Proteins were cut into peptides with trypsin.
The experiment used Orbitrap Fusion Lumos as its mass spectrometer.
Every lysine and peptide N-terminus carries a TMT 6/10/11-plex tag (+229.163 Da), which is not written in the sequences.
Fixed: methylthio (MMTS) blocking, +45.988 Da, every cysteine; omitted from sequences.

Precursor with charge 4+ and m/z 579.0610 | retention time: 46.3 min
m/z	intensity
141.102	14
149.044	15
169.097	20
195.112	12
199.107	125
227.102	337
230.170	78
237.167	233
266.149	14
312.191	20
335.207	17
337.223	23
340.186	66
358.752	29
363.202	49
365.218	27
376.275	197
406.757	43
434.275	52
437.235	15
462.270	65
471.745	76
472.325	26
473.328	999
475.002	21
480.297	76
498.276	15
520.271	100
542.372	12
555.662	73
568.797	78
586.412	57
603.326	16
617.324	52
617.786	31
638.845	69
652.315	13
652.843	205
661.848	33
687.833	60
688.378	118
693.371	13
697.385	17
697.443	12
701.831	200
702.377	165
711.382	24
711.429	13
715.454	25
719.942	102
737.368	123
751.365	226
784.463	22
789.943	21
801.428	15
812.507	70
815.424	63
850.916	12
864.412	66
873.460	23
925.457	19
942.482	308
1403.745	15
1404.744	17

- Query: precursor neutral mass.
  First m/z − 1.00728, then × 4: 2312.215 Da.

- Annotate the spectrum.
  {"473.328": "y2", "227.102": "internal PE", "942.482": "b6-H3PO4", "237.167": "y2²⁺", "751.365": "b11²⁺", "652.843": "b10-H3PO4²⁺", "701.831": "b10²⁺", "376.275": "y1", "702.377": "b11-H3PO4²⁺", "199.107": "internal PE-CO", "520.271": "b7-H3PO4²⁺", "568.797": "b8-H3PO4²⁺", "230.170": "intact tag", "471.745": "b6-H3PO4²⁺", "812.507": "y5", "864.412": "b13²⁺", "340.186": "internal PEI", "462.270": "internal PPPAV", "815.424": "b13-H3PO4²⁺", "586.412": "y3", "617.324": "b9-H3PO4²⁺", "363.202": "internal PPPA", "406.757": "y5²⁺", "617.786": "b8²⁺", "365.218": "internal PPAV", "715.454": "y4", "873.460": "b5", "169.097": "internal PA", "1404.744": "b11-H3PO4 isotope", "437.235": "b5²⁺", "1403.745": "b11-H3PO4", "141.102": "internal PA-CO", "266.149": "internal PPA", "195.112": "internal PP", "697.443": "y4-H2O"}

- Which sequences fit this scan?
  TQREES[+79.9663]PPPAVPEIPK
Estimated probability: 0.99
Other possibilities: none found

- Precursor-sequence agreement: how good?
  By calculation the m/z is 579.0619, which means an error of -1.5 ppm.

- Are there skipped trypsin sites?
  missed=1; after R3.

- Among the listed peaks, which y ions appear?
  y1, y2, y3, y4 and y5.

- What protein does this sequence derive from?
  Titin (Ttn, A2ASS6), residues 10276 to 10291.